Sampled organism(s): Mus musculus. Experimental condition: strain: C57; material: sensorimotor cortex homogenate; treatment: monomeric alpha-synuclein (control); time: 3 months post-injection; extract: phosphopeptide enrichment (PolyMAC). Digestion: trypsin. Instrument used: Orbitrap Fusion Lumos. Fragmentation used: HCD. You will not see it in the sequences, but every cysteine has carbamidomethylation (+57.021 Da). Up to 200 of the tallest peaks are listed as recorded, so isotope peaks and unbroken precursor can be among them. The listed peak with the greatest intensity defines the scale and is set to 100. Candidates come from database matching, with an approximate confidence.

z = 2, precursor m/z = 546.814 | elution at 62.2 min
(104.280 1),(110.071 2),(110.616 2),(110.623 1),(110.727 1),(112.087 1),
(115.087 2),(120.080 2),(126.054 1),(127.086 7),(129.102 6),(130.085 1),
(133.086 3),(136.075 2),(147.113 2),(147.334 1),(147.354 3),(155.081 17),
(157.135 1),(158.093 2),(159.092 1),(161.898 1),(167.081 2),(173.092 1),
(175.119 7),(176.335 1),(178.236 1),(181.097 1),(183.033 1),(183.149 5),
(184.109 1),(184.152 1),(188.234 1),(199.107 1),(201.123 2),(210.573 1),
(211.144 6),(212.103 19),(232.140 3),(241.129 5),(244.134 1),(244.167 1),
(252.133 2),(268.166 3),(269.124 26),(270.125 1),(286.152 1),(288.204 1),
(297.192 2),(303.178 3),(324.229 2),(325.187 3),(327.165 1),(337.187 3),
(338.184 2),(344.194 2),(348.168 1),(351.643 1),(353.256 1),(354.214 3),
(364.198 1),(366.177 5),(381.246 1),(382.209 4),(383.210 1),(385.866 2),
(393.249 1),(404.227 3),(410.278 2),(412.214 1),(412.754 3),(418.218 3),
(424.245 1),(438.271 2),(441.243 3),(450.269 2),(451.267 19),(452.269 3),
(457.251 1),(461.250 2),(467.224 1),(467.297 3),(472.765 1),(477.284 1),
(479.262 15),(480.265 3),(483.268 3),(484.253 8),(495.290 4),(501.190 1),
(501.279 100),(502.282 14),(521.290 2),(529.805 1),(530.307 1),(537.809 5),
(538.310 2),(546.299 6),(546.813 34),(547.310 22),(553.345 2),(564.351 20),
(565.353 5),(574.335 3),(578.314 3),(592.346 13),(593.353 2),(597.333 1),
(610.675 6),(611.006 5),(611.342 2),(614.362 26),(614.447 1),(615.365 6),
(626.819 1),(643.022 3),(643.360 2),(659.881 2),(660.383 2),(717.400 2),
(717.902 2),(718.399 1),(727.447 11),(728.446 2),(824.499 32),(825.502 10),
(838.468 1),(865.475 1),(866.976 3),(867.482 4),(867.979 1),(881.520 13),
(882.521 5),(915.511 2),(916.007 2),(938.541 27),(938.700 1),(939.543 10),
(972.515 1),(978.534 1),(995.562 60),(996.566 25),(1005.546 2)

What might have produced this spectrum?
PGGGPLLPTAGR
Probability correct: 0.99
Next best: -

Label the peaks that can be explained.
112.087 = immonium R-NH3 | 127.086 = a2 | 155.081 = b2 | 158.093 = y1-NH3 | 173.092 = int(TA) | 175.119 = y1 | 181.097 = int(PT-H2O) | 183.149 = int(PL-CO) | 184.109 = a3 | 184.152 = int(PL-CO) isotope | 199.107 = int(PT) | 211.144 = int(PL) | 212.103 = b3 | 232.140 = y2 | 241.129 = a4 | 268.166 = int(GPL) | 269.124 = b4 | 270.125 = b4 isotope | 286.152 = y3-NH3 | 303.178 = y3 | 324.229 = int(PLL) | 325.187 = int(GGPL) | 327.165 = int(PTAG) | 338.184 = a5 | 348.168 = b5-H2O | 366.177 = b5 | 404.227 = y4 | 412.754 = y8^2+ | 451.267 = a6 | 452.269 = a6 isotope | 461.250 = b6-H2O | 479.262 = b6 | 480.265 = b6 isotope | 483.268 = y5-H2O | 484.253 = y5-NH3 | 501.279 = y5 | 502.282 = y5 isotope | 537.809 = parent-H2O^2+ | 538.310 = parent-H2O^2+ isotope | 546.813 = parent^2+ | 547.310 = parent^2+ isotope | 564.351 = a7 | 565.353 = a7 isotope | 574.335 = b7-H2O | 592.346 = b7 | 593.353 = b7 isotope | 597.333 = y6-NH3 | 614.362 = y6 | 615.365 = y6 isotope | 727.447 = y7 | 728.446 = y7 isotope | 824.499 = y8 | 825.502 = y8 isotope | 881.520 = y9 | 882.521 = y9 isotope | 938.541 = y10 | 939.543 = y10 isotope | 978.534 = y11-NH3 | 995.562 = y11 | 996.566 = y11 isotope